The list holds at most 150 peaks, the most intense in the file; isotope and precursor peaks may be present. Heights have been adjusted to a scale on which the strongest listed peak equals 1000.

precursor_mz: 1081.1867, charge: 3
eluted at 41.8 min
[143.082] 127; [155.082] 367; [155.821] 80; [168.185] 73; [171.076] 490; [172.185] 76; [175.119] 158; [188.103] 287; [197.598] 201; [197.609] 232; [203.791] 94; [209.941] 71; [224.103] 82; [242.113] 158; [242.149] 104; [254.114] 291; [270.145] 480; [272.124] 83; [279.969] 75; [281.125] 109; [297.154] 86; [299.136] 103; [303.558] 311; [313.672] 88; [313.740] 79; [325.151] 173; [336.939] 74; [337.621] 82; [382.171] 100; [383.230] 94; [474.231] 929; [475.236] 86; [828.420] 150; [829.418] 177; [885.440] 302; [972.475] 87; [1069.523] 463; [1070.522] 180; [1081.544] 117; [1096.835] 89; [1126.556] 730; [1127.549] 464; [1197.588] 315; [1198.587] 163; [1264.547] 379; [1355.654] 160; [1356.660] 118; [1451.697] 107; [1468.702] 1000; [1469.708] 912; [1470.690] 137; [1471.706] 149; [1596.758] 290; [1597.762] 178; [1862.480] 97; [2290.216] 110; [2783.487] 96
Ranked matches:
- GPSGPP(+15.99)GPDGNKGEP(+15.99)GVLGAP(+15.99)GTAGPSGPSGLP(+15.99)GER (prob. 0.30)
Observed mass: 3240.538 Da
Explained peaks:
- 1468.702: y16
- 474.231: y4
- 1469.708: y16 isotope
- 1126.556: y12
- 171.076: internal P(+15.99)G
- 270.145: internal P(+15.99)GV
- 1069.523: y11
- 155.082: b2
- 1197.588: y13
- 885.440: y9
- 254.114: internal P(+15.99)GT-H2O
- 1596.758: y18
- 1070.522: y11 isotope
- 1597.762: y18 isotope
- 325.151: internal GPP(+15.99)G
- 1198.587: y13 isotope
- 1355.654: y15
- 175.119: y1
- 242.113: b3
- 828.420: y8
- 143.082: internal P(+15.99)G-CO
- 1356.660: y15 isotope
- 281.125: b4-H2O
- 242.149: internal LGA
- 299.136: b4
- 383.230: internal P(+15.99)GVL
- 972.475: y10
- 475.236: y4 isotope
- 272.124: internal P(+15.99)GT
- 224.103: b3-H2O

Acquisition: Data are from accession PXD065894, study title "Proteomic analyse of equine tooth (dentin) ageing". Source organism: Equus caballus. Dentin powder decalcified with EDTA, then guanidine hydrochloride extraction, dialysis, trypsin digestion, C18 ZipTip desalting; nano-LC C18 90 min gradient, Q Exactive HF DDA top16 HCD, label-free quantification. Proteins were cut into peptides with trypsin. These spectra were measured on Q Exactive HF.